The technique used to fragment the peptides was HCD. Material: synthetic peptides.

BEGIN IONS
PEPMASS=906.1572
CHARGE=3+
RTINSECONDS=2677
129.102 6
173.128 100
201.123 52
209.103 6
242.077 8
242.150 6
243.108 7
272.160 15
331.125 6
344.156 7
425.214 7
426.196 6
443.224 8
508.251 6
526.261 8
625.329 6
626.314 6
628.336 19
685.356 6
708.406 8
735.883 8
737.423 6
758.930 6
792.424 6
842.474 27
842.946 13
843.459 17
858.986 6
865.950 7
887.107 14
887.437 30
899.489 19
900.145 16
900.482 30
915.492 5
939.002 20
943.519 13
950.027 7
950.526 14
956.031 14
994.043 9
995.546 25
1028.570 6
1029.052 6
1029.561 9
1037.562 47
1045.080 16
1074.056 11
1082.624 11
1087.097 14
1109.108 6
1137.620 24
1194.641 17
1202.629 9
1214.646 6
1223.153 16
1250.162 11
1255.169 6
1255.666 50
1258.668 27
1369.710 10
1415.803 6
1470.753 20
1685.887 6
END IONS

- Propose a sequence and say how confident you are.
  #1 SLAGNTVYLLTITNPSQTPQEAAAKK | 99%

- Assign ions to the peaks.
  173.128  a2
201.123  b2
1255.666  y12
1037.562  y19^2
900.482  precursor-NH3^3
842.474  y8
1258.668  y24^2
1137.620  y21^2
1470.753  y14
899.489  y17^2
628.336  y12^2
1194.641  y22^2
1223.153  y23^2
900.145  precursor-H2O^3
272.160  b3
1087.097  y20^2
956.031  y18^2
842.946  y16^2
943.519  y9
1250.162  y24-NH3^2
1369.710  y13
1029.561  y19-NH3^2 13C
735.883  y14^2
443.224  b5
526.261  b6-H2O
425.214  b5-H2O
243.108  internal AGN
344.156  internal AGNT
426.196  b5-NH3
1214.646  y23-NH3^2
685.356  y13^2
626.314  b7-NH3
1029.052  y19-NH3^2
129.102  y1-H2O
792.424  y15^2
242.150  internal LAG
625.329  b7-H2O

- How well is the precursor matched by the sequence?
  Error in ppm: +2.0 (calculated m/z 906.1554).

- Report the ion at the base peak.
  Ion: a2. m/z: 173.128. Corresponds to the first 2 residues (SL), charge 1+, minus CO.

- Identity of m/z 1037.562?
  Peak m/z 1037.562 -> y19^2: the last 19 residues (YLLTITNPSQTPQEAAAKK), charge 2+.

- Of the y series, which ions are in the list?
  y8, y9, y12, y13, y14, y15, y16, y17, y18, y19, y20, y21, y22, y23 and y24.